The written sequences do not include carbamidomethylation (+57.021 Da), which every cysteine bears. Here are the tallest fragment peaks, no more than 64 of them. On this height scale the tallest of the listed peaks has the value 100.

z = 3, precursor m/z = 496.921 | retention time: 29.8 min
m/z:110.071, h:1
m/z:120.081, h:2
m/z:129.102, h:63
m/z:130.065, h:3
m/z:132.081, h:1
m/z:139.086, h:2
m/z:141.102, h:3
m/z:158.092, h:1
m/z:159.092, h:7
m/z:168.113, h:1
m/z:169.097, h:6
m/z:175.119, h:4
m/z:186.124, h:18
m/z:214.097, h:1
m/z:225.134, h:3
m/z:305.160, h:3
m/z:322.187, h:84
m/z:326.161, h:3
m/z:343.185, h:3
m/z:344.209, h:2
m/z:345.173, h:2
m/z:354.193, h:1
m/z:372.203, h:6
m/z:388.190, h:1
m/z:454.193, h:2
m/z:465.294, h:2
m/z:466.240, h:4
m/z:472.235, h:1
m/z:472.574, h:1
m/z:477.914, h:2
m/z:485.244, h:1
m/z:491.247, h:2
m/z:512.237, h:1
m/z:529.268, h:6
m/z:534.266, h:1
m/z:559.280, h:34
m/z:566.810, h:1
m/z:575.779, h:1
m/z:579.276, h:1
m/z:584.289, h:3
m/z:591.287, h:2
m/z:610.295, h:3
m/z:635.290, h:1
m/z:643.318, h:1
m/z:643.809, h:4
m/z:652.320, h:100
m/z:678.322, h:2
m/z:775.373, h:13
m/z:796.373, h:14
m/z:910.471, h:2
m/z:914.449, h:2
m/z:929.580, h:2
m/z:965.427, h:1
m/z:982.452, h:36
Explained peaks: 175.119 y1, 322.187 y2, 534.266 y4, 591.287 y5, 678.322 y6, 775.373 y7, 388.190 y7 2+, 466.240 y8 2+, 559.280 y9 2+, 652.320 y10 2+, 477.914 y11 3+, 186.124 b2, 372.203 b3, 584.289 b10 2+, 158.092 y1-NH3, 305.160 y2-NH3, 914.449 y8-NH3, 643.318 y10-H2O 2+, 643.809 y10-NH3 2+, 168.113 b2-H2O, 169.097 b2-NH3, 354.193 b3-H2O, 575.779 b10-NH3 2+, 344.209 a3, 491.247 precursor-NH3 3+, 343.185 internal-WR, 454.193 internal-PSGPD, 529.268 internal-WWR, 120.081 immonium F, 159.092 immonium W
Rank 1: GKWWRPSGPDFR (prob. 99%)
Mods: none | Chemical formula: C70H97N21O16 | Explained intensity: 68% | Backbone bonds with an ion: 10 of 11 | Residues the ladder does not order: P9-D10

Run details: Conditions of this sample: run type: standard. Precursors were fragmented using HCD. Material: synthetic peptides.